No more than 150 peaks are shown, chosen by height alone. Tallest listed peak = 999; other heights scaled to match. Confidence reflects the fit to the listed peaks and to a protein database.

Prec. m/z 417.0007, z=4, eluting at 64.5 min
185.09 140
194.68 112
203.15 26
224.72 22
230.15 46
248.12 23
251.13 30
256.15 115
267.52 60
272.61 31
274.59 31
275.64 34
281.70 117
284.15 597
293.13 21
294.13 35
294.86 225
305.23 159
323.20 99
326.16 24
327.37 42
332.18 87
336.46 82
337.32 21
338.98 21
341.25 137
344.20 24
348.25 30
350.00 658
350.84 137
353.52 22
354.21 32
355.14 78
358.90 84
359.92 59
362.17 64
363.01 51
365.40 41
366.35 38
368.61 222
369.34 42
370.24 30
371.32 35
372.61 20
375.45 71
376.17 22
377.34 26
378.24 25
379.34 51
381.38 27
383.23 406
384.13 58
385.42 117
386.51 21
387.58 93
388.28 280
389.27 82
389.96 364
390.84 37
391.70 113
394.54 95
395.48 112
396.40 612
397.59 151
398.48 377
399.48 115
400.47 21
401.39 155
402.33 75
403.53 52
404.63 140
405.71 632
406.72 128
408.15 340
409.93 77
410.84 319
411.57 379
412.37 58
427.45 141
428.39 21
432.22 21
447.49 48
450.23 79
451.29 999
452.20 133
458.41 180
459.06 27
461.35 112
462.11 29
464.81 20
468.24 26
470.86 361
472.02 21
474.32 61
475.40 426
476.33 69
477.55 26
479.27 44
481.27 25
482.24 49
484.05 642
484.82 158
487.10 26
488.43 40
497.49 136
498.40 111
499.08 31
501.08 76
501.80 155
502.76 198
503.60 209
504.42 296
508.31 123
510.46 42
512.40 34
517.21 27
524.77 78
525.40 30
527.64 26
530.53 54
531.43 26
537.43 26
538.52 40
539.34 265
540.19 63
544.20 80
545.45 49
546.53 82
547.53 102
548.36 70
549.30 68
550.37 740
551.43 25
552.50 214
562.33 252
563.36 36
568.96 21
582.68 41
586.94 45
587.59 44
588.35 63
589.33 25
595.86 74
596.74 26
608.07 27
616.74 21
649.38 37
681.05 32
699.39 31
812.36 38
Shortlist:
#1 (tmtpro)-GLSHLHQHK(tmtpro) - 99%
Modifications: a TMTpro tag on the N-terminus and a TMTpro tag on K9; Chemical formula: C62[13C]14H123N19[15N]4O18; Calculated mass: 1663.9768 Da; Bond coverage: 6 of 8; From protein: TRAF2 and NCK-interacting protein kinase (TNIK, Q9UKE5); Protein positions: 140-148; Stretches of unproven order: G1-S3
Fragment matches:
- y2++, 294.86
- b4++, 350.00
- y3++, 358.90
- b8+++, 405.71
- y4++, 427.45
- y1, 451.29
- y1 13C, 452.20
- b2 or b6++, 475.40
- y5++, 484.05
- b7++, 539.34
- y6++, 552.50
- b3, 562.33
- b3 13C, 563.36
- y2, 588.35
- y2 13C, 589.33

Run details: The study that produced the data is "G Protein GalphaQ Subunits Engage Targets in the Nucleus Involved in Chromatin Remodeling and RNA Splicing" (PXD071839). Organism(s): Homo sapiens. Recorded for this sample: strain: HEK293A; material: cells; extract: streptavidin pulldown of biotinylated proteins; multiplexed conditions: Galphaq(Q209L)-TurboID, Galphaq(wild type)-TurboID, TurboID-CaaX control. Protease: trypsin. Tandem mass spectra were obtained on Orbitrap Fusion by means of CID fragmentation. Fragments were measured at unit resolution, so match them within 0.5 m/z.